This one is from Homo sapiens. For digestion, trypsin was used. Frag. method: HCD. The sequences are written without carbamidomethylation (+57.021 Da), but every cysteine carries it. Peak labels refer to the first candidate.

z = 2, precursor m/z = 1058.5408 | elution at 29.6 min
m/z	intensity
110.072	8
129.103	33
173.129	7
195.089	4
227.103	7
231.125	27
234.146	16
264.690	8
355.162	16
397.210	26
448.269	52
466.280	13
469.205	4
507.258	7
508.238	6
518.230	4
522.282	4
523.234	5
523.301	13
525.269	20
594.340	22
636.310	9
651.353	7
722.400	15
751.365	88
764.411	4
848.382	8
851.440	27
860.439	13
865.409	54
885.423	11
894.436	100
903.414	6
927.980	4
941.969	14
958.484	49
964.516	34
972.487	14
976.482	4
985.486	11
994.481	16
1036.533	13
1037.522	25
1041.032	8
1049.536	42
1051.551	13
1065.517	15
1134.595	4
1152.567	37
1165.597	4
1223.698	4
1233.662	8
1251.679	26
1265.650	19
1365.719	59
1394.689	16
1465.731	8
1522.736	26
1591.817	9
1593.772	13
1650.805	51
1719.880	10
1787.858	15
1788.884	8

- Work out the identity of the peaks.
  234.146,y2 +SK
397.210,y3 +Y
525.269,y4 +Q
751.365,y6 +PE
865.409,y7 +N
1065.517,y9 +TV
1152.567,y10 +S
1265.650,y11 +I
1394.689,y12 +E
1465.731,y13 +A
1522.736,y14 +G
1593.772,y15 +A
1650.805,y16 +G
1787.858,y17 +H
894.436,y17++
958.484,y18++ +K
466.280,b4
523.301,b5 +G
594.340,b6 +A
651.353,b7 +G
722.400,b8 +A
851.440,b9 +E
964.516,b10 +I
1051.551,b11 +S
1251.679,b13 +TV
1365.719,b14 +N
1591.817,b16 +PE
1719.880,b17 +Q
860.439,b17++
941.969,b18++ +Y
985.486,b19++ +S
129.103,y1-H2O
507.258,y4-H2O
508.238,y4-NH3
636.310,y5-H2O
848.382,y7-NH3
885.423,y17-H2O++
448.269,b4-H2O
1134.595,b12-H2O
1233.662,b13-H2O
976.482,b19-H2O++
173.129,a2
1049.536,precursor-H2O++
195.089,int. HG
227.103,int. PE
355.162,int. PEQ
469.205,int. NPEQ
518.230,int. PEQY
110.072,imm. H

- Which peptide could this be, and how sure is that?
  TVKHGAGAEISTVNPEQYSK
P(correct): 99%

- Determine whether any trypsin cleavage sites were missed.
  Total missed: 1 (after K3).

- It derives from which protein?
  Phosphatidylinositol 5-phosphate 4-kinase type-2 alpha (PIP4K2A, P48426), residues 376 to 395 (shared; other genes: 1).

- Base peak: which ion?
  For m/z 894.436, the assignment is y17++: the last 17 residues (HGAGAEISTVNPEQYSK), charge 2+.

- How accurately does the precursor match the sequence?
  With a calculated m/z of 1058.5371, the error comes to +3.5 ppm.